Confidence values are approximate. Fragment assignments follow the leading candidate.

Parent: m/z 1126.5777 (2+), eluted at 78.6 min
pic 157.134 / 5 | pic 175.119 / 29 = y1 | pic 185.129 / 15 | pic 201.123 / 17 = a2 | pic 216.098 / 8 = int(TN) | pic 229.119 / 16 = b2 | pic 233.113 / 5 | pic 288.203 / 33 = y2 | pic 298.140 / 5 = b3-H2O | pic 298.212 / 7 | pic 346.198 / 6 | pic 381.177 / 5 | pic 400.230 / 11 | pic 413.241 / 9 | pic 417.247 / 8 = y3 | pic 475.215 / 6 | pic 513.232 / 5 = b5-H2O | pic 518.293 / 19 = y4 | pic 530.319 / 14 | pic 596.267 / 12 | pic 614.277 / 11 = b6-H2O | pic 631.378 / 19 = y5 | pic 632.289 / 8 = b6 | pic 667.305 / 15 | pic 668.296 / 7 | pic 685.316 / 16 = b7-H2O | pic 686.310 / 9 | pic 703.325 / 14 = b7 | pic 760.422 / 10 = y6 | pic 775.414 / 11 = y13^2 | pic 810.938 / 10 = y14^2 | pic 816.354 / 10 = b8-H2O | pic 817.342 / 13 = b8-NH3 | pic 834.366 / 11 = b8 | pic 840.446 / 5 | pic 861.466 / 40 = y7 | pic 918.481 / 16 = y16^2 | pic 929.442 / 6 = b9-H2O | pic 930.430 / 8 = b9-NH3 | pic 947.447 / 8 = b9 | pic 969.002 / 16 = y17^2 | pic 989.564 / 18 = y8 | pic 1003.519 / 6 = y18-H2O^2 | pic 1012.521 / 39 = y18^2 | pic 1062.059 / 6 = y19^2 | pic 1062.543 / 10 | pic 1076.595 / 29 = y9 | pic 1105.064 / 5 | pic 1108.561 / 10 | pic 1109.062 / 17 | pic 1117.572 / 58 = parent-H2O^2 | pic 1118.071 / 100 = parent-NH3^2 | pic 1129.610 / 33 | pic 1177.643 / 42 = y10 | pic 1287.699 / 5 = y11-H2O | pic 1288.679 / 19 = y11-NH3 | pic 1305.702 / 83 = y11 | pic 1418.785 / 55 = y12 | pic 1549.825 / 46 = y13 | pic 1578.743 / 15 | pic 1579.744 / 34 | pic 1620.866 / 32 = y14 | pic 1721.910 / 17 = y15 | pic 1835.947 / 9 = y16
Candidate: EVSTNTAMIQTSKTEITELR (confidence 99%)
Modified residues: none
Elemental formula: C93H162N26O36S
Error: +1.9 ppm
Explained intensity: 78%
Measured neutral mass: 2251.141 Da
Residues whose order the peaks leave open: none

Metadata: Organism: Homo sapiens. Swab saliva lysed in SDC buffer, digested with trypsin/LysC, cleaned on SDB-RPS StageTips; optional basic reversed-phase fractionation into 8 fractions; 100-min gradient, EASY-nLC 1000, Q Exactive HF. Experimental condition: material: saliva; clinical group: healthy; fraction: 2. The protease used was trypsin. Peptide fragmentation: HCD.